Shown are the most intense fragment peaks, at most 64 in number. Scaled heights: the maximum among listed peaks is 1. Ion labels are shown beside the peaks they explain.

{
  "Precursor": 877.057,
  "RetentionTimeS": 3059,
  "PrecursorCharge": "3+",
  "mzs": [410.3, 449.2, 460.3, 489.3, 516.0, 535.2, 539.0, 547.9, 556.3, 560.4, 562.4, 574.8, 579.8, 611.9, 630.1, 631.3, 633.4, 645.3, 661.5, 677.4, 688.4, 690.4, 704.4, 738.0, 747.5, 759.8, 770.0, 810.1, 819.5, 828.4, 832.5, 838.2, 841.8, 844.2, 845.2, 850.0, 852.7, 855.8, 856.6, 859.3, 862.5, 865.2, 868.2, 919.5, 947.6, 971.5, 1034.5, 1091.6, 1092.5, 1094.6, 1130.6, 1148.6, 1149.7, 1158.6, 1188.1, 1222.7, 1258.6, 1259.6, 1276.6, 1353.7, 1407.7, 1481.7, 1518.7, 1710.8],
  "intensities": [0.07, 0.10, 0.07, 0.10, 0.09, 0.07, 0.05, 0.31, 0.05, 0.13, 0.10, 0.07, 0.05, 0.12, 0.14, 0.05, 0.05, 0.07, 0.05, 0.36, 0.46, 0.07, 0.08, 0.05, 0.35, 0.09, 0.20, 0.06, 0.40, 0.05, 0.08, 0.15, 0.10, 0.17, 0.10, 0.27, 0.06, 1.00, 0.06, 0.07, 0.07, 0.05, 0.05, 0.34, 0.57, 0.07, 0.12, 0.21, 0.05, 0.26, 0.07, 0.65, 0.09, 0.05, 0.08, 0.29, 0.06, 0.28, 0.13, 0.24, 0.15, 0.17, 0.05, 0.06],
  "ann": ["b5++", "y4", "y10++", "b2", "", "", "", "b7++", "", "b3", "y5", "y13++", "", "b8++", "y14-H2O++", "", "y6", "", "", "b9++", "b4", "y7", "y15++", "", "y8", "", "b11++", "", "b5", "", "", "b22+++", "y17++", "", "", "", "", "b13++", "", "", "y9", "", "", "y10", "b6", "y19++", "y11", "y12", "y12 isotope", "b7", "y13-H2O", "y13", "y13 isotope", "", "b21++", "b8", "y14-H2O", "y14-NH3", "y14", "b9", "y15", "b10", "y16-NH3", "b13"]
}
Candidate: (tmt)-MQAQMQM(ox)QMQGGDGDGGALGHHV
Reliability: 98%
PTMs: a TMT 6/10/11-plex tag on the N-terminus and oxidation on M7
Elemental formula: C102[13C]4H170N33[15N]O36S4
Monoisotopic mass: 2628.1504 Da
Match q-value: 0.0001
From protein: Septin-2 (SEPTIN2, Q15019)

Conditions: Sample: Homo sapiens. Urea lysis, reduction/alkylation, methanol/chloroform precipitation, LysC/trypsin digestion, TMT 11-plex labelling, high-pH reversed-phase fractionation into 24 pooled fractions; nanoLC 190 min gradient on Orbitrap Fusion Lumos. The protease used was trypsin. MS/MS on Orbitrap Fusion Lumos, fragmentation by CID. Expect fragment mass errors of up to 0.5 m/z.